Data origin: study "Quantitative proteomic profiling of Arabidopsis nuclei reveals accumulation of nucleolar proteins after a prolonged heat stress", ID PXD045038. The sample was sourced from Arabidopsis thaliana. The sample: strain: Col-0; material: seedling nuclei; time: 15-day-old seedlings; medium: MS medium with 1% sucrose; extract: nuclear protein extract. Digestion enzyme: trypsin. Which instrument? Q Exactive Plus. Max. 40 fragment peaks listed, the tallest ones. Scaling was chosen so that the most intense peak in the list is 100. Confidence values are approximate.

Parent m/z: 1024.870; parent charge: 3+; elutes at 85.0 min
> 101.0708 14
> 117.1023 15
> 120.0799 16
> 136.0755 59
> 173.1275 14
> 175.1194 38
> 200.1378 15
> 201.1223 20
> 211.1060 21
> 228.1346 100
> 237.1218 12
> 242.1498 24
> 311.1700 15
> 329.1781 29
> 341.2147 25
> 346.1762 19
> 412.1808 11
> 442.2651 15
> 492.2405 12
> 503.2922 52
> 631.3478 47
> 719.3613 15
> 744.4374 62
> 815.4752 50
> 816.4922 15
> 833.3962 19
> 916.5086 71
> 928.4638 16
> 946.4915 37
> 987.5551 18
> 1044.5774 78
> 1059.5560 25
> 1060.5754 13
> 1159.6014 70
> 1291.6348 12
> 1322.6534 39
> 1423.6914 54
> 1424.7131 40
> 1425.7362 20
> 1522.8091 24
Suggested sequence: VQLTFDEIIYSIQVTYDGATALQSQLR (99%)
Modifications: none; Molecular formula: C138H218N34O45; Calculated mass: 3071.5815 Da; Explained intensity: 87%; Backbone bonds with an ion: 18 of 26; Measured neutral mass: 3071.588 Da
Peak labels: 101.07: Imm-Q, 120.08: Imm-F, 136.08: Imm-Y, 173.13: internal SI-CO, 175.12: y1, 200.14: a2, 201.12: internal SI, 211.11: b2-NH3, 228.13: b2, 242.15: internal QL, 311.17: internal SIQ-H2O, 329.18: internal SIQ, 341.21: b3, 442.27: b4, 492.24: internal YSIQ, 503.29: y4, 631.35: y5, 744.44: y6, 815.48: y7, 833.40: b7, 916.51: y8, 928.46: b8-H2O, 946.49: b8, 987.56: y9, 1044.58: y10, 1059.56: b9, 1159.60: y11, 1291.63: b11-H2O, 1322.65: y12, 1423.69: y13, 1522.81: y14